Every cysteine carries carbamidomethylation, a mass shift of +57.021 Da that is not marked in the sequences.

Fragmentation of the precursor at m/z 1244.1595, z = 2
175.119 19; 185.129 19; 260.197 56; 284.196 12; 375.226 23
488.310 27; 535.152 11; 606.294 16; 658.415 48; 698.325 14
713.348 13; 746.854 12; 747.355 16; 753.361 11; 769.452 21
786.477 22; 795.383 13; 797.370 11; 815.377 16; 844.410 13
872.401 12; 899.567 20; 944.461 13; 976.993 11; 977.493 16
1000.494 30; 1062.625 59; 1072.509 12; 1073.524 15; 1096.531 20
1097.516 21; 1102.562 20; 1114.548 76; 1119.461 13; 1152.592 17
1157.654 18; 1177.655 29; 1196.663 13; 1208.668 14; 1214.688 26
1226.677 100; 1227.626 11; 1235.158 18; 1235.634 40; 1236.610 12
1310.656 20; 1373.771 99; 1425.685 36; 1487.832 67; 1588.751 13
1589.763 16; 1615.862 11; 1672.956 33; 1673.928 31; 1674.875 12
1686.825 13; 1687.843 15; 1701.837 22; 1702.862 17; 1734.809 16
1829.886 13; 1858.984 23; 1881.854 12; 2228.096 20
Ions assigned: 185.13 b2 | 260.20 y2 | 284.20 b3 | 375.23 y3 | 488.31 y4 | 606.29 b12²⁺ | 658.42 y6 | 713.35 b14²⁺ | 769.45 y7-NH3 | 786.48 y7 | 797.37 b8-H2O | 815.38 b8 | 844.41 a9 | 872.40 b9 | 899.57 y8 | 1000.49 b10 | 1062.63 y9 | 1096.53 b11-H2O | 1097.52 b11-NH3 | 1102.56 y20²⁺ | 1114.55 b11 | 1177.66 y10 | 1235.16 p-H2O²⁺ | 1235.63 p-NH3²⁺ | 1310.66 b13 | 1373.77 y12 | 1425.69 b14 | 1487.83 y13 | 1588.75 b15 | 1589.76 b15 M+1 | 1672.96 y15 | 1701.84 b16 | 1829.89 b17 | 1858.98 y17 | 2228.10 b21
Candidates: {"ALVSEEGEGKNPVDYIQGLLDLK": "99%"}
Modified residues: none; Mass error: +5.6 ppm; Matched intensity: 66%; Backbone bonds with an ion: 16 of 22; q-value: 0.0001; Protein match: Cullin-3 (CUL3, Q13618); Position in protein: 327-349; Organism: Homo sapiens; Measured neutral mass: 2486.304 Da; Order not fixed by the main ion series: A1-L2, S4-E6, G7-E8, G18-L19, L22-K23

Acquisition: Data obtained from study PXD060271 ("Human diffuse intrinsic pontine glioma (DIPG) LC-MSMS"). The sample originates from Homo sapiens. Sample conditions: material: cells; extract: anti-Flag immunoprecipitation. Cleaved with trypsin. Acquisition: HCD on Q Exactive HF.